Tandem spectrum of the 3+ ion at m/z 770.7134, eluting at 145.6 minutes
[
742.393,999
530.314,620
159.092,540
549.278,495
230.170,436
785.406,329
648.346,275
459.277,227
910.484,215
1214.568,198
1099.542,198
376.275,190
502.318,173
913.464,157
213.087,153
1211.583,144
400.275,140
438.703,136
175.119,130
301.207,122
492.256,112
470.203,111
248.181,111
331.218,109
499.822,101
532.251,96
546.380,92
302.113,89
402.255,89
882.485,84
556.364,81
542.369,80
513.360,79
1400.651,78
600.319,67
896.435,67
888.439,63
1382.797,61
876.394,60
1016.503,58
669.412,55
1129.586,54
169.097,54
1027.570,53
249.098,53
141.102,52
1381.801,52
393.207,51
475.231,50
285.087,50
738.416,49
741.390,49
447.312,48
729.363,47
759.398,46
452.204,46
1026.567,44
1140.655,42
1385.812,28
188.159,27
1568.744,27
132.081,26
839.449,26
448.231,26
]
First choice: (+229.16)-TAGAPDPAWDWQHVGPGYR
Assignment confidence: very high
Lower-ranked matches: nothing close
Modified residues: a TMT 6/10/11-plex tag on the N-terminus | Chemical formula: C103[13C]4H149N28[15N]O29 | Monoisotopic mass: 2309.1181 Da | Share of listed intensity explained: 75% | Bond coverage: 15 of 18 | From protein: Nucleolar protein 3 (NOL3, O60936) | Taxon: Homo sapiens | Measured neutral mass: 2309.118 Da
Fragment assignments: 175.119 -> y1 | 492.256 -> y4 | 549.278 -> y5 | 648.346 -> y6 | 785.406 -> y7 | 393.207 -> y7^2 | 913.464 -> y8 | 1099.542 -> y9 | 1214.568 -> y10 | 1400.651 -> y11 | 1568.744 -> y13 | 331.218 -> b1 | 402.255 -> b2 | 459.277 -> b3 | 530.314 -> b4 | 742.393 -> b6 | 839.449 -> b7 | 910.484 -> b8 | 1211.583 -> b10 | 475.231 -> y4-NH3 | 532.251 -> y5-NH3 | 896.435 -> y8-NH3 | 502.318 -> a4 | 882.485 -> a8 | 141.102 -> AP-CO internal | 169.097 -> AP internal | 213.087 -> PD internal | 302.113 -> WD internal | 452.204 -> WQH internal | 470.203 -> DPAW internal | 159.092 -> imm. W | 230.170 -> tag ion

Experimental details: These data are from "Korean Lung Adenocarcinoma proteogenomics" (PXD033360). The sample under study is from Homo sapiens. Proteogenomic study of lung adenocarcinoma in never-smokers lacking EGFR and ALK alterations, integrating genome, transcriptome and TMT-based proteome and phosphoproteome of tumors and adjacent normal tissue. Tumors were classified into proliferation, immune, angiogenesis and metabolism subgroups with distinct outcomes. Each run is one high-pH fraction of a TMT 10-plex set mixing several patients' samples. Enzyme: trypsin. Instrument: Q Exactive (fragmentation by HCD).